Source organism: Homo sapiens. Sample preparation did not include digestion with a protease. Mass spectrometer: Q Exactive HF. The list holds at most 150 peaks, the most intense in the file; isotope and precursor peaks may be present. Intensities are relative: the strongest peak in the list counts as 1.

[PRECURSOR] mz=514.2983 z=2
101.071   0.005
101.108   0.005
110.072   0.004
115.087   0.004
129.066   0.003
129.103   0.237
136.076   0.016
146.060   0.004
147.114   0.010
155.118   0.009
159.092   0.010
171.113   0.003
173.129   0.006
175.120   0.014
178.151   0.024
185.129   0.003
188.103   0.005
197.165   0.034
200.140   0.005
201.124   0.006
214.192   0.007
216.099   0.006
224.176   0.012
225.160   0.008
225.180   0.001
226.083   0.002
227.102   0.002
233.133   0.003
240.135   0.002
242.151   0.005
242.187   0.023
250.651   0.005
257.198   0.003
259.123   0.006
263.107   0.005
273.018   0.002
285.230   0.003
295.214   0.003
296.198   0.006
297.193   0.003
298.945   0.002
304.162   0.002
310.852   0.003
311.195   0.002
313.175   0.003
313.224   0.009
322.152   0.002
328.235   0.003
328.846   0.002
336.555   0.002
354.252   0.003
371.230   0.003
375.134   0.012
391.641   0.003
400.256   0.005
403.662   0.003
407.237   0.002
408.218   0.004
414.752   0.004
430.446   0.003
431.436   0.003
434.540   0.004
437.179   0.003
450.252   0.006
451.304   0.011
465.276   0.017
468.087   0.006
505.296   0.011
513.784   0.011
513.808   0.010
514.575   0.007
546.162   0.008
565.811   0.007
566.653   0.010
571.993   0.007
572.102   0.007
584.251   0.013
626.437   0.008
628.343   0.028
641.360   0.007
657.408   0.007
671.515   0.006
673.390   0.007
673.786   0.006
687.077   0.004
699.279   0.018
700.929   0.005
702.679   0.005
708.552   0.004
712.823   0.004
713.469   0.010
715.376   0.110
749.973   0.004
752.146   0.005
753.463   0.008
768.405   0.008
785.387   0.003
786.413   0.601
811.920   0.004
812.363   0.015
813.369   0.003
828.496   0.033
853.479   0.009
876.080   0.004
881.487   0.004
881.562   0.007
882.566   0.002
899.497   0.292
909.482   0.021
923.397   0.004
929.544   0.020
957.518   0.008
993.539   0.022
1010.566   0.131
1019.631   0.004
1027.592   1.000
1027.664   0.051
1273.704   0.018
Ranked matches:
1. KIASNPLER (very strong, 99%)
Theoretical neutral mass: 1026.5822 Da | Protein: Protein TASOR (TASOR, Q9UK61) | Residues: 1110-1118 | Organism: Homo sapiens | Neutral mass: 1026.582 Da | Residues whose order the peaks leave open: N5-L7
Peaks accounted for: {"1027.592": "precursor", "786.413": "y7", "899.497": "y8", "715.376": "y6", "628.343": "y5", "242.187": "b2", "175.120": "y1", "224.176": "b2-H2O", "505.296": "precursor-H2O++", "853.479": "b8", "313.224": "b3", "225.160": "b2-NH3", "768.405": "y7-H2O", "214.192": "a2", "296.198": "b3-NH3", "450.252": "y8++", "101.108": "a1", "400.256": "b4", "881.487": "y8-H2O", "295.214": "b3-H2O", "285.230": "a3", "304.162": "y2", "225.180": "b2-H2O iso1"}